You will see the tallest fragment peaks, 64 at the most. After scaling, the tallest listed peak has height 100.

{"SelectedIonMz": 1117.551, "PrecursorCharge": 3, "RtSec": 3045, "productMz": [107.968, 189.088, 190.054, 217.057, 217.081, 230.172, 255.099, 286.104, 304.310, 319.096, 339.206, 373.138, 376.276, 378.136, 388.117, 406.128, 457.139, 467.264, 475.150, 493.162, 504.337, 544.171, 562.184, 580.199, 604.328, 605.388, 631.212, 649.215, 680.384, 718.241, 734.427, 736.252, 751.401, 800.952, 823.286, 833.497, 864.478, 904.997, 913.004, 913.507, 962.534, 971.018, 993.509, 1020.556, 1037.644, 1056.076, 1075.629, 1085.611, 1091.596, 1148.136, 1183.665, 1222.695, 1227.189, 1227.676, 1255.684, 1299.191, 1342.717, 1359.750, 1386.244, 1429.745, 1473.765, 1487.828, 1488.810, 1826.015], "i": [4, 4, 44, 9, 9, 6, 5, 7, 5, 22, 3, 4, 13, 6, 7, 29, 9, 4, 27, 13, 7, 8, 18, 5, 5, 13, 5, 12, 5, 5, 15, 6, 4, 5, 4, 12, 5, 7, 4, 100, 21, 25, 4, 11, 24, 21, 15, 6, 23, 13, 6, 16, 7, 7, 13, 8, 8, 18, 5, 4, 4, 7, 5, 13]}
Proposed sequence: [Acetyl]-M[Oxidation]ESSSSSSGSALAAVDPQLQHFIEVETQK[TMT6plex] [secure]
Modifications: acetylation on the N-terminus, oxidation on M1 and a TMT 6/10/11-plex tag on K29 | Chemical formula: C139[13C]4H229N36[15N]O53S | Monoisotopic mass: 3349.6187 Da | Bond coverage: 27 of 28 | Protein's organism: Rattus norvegicus | Measured neutral mass: 3349.631 Da
Explained peaks:
189.088	ES-CO internal
190.054	b1
217.081	ES internal
230.172	tag ion
255.099	b2-CH4SO
319.096	b2
339.206	PQL internal
376.276	y1
378.136	a3
388.117	b3-H2O
406.128	b3
467.264	PQLQ internal
475.150	b4-H2O
493.162	b4
504.337	y2
562.184	b5-H2O
580.199	b5
605.388	y3
649.215	b6-H2O
680.384	y9^2
734.427	y4
736.252	b7-H2O
800.952	y11^2
823.286	b8-H2O
833.497	y5
904.997	y13-NH3^2
913.507	y13^2
962.534	y6
971.018	y14^2
1020.556	y15^2
1056.076	y16^2
1075.629	y7
1091.596	y17^2
1148.136	y18^2
1183.665	y19^2
1222.695	y8
1227.189	y20^2
1255.684	y21^2
1299.191	y22^2
1342.717	y23^2
1359.750	y9
1386.244	y24^2
1429.745	y25^2
1487.828	y10
1826.015	y13

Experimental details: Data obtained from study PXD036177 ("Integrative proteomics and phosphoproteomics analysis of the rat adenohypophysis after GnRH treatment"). The biological material was derived from Rattus norvegicus. Conditions of this sample: material: adenohypophysis; multiplexed conditions: negative control and GnRH (gonadorelin) treated. Digest: trypsin. The peptide ions were fragmented by HCD; the mass spectrometer was Q Exactive HF.